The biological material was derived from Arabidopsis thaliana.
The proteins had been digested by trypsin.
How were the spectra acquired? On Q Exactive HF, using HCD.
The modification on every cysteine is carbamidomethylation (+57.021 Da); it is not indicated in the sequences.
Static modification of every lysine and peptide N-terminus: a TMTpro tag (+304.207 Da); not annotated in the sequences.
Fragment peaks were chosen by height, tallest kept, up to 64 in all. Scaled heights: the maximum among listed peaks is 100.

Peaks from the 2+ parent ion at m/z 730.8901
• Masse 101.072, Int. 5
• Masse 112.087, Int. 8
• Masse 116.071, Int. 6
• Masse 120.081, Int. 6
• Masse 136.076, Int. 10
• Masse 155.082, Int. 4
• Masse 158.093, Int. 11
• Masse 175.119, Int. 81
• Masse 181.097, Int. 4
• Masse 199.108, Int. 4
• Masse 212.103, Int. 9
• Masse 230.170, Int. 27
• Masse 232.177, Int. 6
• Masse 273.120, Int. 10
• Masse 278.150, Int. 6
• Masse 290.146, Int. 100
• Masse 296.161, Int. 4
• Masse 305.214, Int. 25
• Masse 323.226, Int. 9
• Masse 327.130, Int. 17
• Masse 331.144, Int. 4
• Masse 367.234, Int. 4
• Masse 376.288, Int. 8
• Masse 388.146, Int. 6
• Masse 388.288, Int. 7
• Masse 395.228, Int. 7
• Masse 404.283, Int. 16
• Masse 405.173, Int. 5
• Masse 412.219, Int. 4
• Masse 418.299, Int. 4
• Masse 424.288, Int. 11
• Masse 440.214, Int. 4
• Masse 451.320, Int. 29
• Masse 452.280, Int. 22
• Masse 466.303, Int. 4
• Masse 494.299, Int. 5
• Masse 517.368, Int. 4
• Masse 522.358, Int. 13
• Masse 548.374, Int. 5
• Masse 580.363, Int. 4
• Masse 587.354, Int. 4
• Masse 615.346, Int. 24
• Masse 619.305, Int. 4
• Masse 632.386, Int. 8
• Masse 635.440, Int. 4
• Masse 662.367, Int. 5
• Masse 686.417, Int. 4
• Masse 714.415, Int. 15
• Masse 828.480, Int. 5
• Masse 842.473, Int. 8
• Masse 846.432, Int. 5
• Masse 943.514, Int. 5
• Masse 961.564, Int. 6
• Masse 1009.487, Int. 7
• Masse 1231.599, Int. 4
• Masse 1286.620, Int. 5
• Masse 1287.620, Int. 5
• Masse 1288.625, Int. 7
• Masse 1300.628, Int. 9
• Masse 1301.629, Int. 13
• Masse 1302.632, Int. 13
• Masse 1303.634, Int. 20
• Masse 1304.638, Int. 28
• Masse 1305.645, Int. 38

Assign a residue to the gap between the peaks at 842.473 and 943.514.
The gap amounts to 101.041; the matching residue is threonine (T) at residue mass 101.048.

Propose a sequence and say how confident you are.
FYVQTLDDR
Confidence: near certain, 99%

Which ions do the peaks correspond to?
175.119 y1 | 290.146 y2 | 405.173 y3 | 619.305 y5 | 846.432 y7 | 1009.487 y8 | 452.280 b1 | 615.346 b2 | 714.415 b3 | 842.473 b4 | 943.514 b5 | 158.093 y1-NH3 | 273.120 y2-NH3 | 388.146 y3-NH3 | 424.288 a1 | 587.354 a2 | 686.417 a3 | 101.072 imm. Q | 112.087 imm. R-NH3 | 120.081 imm. F | 136.076 imm. Y | 305.214 whole tag

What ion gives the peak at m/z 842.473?
That peak, m/z 842.473, is b4: the first 4 residues (FYVQ), charge 1+.